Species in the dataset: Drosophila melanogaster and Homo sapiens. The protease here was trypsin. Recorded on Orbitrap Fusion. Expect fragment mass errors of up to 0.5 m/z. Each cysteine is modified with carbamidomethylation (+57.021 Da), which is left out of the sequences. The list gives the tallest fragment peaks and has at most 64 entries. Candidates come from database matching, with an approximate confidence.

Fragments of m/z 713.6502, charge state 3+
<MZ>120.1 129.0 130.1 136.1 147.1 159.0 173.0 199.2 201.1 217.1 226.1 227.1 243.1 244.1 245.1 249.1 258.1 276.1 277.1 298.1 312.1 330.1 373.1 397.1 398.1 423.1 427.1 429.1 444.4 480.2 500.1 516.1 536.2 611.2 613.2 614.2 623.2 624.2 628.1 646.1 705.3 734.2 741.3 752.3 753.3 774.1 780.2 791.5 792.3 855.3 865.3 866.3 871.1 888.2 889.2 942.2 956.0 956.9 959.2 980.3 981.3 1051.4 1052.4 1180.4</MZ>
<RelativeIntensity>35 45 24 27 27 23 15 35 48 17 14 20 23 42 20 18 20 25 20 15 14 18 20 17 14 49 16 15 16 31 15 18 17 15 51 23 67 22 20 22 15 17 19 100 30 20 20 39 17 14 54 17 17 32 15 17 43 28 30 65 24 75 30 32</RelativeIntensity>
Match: AGDESGEQNAEADIESLFEK (confidence 0.99)
Elemental formula: C88H135N23O39
Calculated monoisotopic mass: 2137.9288 Da
Precursor error: +0.0 ppm
Backbone bonds with an ion: 16 of 19
Protein match: LD15904p (pzg, Q9VP57)
Protein positions: 548-567
Neutral mass: 2137.929 Da
Stretches of unproven order: A1-G2, S5-E7
Peak annotations: y6 = 752.3, y9 = 1051.4, y5 = 623.2, y8 = 980.3, y7 = 865.3, y3 = 423.1, b2 = 129.0, b3 = 244.1, immonium F = 120.1, b9 = 888.2, y10 = 1180.4, b10(2+) = 480.2, b10 = 959.2, y6 13C = 753.3, y9 13C = 1052.4, y1 = 147.1, y2 = 276.1, y8 13C = 981.3, y5 13C = 624.2, b7 = 646.1, b8 = 774.1, b4 = 373.1, b7-H2O = 628.1, y2-H2O = 258.1, y7 13C = 866.3, y4 = 536.2, y6-H2O = 734.2, b9-NH3 = 871.1, b9 13C = 889.2, y5(2+) = 312.1